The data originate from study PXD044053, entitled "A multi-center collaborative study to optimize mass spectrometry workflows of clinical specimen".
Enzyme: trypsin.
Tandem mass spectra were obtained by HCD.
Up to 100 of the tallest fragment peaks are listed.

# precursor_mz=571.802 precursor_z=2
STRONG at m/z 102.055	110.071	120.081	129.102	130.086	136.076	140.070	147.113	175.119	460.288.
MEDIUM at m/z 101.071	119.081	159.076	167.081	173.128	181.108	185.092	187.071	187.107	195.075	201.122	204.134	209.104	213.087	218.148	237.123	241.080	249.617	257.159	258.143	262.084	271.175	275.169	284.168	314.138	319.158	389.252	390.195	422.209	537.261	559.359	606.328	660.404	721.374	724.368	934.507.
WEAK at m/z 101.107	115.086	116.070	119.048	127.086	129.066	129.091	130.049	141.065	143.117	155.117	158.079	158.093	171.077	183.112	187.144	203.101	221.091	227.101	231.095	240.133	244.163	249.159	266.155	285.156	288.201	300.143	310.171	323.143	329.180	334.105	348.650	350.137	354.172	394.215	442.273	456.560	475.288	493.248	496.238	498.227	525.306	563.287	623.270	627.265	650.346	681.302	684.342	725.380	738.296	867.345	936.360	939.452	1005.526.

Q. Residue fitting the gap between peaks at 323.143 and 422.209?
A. Delta = 99.066; match: valine (V) (residue mass 99.068).

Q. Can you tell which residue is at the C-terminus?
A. Lysine (K)

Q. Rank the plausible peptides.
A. HANVALFADGK
ID confidence: 99%

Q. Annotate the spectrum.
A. 147.113 y1; 204.134 y2; 319.158 y3; 390.195 y4; 537.261 y5; 650.346 y6; 721.374 y7; 934.507 y9; 1005.526 y10; 209.104 b2; 323.143 b3; 422.209 b4; 493.248 b5; 606.328 b6; 939.452 b9; 129.102 y1-H2O; 130.086 y1-NH3; 187.107 y2-NH3; 181.108 a2; 394.215 a4; 563.287 prec-NH3^2+; 285.156 ANV internal; 101.107 immonium K; 110.071 immonium H; 120.081 immonium F

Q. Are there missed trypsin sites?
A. No, none.